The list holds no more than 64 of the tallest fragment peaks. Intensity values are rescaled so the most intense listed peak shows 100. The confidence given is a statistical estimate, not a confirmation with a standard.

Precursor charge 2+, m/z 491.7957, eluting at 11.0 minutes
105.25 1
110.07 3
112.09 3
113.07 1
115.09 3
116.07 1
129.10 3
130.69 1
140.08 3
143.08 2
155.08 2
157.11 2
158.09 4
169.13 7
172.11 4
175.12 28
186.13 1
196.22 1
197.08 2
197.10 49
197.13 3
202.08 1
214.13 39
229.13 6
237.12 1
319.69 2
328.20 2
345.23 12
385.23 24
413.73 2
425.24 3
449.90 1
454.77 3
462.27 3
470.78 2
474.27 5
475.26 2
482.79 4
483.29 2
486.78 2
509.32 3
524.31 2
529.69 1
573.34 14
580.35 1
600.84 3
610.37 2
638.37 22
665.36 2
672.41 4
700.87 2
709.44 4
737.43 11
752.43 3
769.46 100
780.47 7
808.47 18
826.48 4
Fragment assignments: 112.09 is immonium R-17, 157.11 is y1-18, 158.09 is y1-17, 175.12 is y1, 197.10 is b2-17, 214.13 is b2, 229.13 is y2-17, 319.69 is b6^2, 328.20 is y3-17, 345.23 is y3, 385.23 is y7^2, 425.24 is int PVVE, 454.77 is y8-17^2, 474.27 is y4, 482.79 is parent-18^2, 483.29 is parent-17^2, 509.32 is b5, 573.34 is y5, 610.37 is a6, 638.37 is b6, 672.41 is y6, 709.44 is a7, 737.43 is b7, 752.43 is y7-17, 769.46 is y7, 780.47 is a8, 808.47 is b8
Candidates:
1) GRPVVEVAR (confidence 99%)
Calculated monoisotopic mass: 981.5720 Da; Matched intensity: 84%; Cleavages seen: 7 of 8; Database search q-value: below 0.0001; Protein match: Thiamine-phosphate synthase (thiE, A0A1M6JLT5)

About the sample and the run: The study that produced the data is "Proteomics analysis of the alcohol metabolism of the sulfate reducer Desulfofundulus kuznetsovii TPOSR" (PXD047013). The sample is from Desulfofundulus sp. TPOSR. Conditions of this sample: strain: TPOSR (DSM 110707); genome: GCF_011393055.1; material: cells; treatment: lactate (20 mM) as electron donor; time: mid-exponential phase. Peptides were produced with trypsin as the protease. Acquisition details: instrument Orbitrap Exploris 480, fragmentation HCD.